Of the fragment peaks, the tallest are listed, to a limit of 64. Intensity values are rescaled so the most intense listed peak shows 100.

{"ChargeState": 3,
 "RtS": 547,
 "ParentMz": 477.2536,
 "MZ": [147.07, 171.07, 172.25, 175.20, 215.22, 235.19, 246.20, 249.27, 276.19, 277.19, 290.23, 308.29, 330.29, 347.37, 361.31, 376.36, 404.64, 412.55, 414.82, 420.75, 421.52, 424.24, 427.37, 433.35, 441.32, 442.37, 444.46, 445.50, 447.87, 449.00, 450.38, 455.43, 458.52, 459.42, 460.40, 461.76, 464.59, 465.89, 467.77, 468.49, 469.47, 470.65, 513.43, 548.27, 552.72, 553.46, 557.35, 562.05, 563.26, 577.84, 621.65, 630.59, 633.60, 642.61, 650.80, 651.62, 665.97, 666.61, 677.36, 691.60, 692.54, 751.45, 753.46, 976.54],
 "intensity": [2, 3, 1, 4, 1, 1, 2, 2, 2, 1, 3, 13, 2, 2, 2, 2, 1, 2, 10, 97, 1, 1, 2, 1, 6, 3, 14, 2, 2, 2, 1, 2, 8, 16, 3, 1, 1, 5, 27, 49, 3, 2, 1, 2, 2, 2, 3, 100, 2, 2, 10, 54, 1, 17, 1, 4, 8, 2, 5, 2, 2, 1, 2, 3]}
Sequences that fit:
* VAHPSYRETLEK: almost certain, 99%
Mods: none; Precursor error: +2.0 ppm; Backbone bonds with an ion: 4 of 11; Neutral mass: 1428.739 Da; Order not fixed by the main ion series: P4-E11
Assigned peaks:
171.07  b2
290.23  b3-H2O
308.29  b3
414.82  y10-H2O+++
420.75  y10+++
444.46  y11+++
562.05  y9++
621.65  y10-H2O++ or y10-NH3++
630.59  y10++
642.61  b11++
665.97  y11++

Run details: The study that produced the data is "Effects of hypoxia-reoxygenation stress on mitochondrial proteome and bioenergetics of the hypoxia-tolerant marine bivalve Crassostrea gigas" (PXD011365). In terms of species, the sample is from Magallana gigas. Recorded for this sample: material: gill mitochondria. The sample was digested using trypsin. Dissociation method: CID. Expect fragment mass errors of up to 0.5 m/z.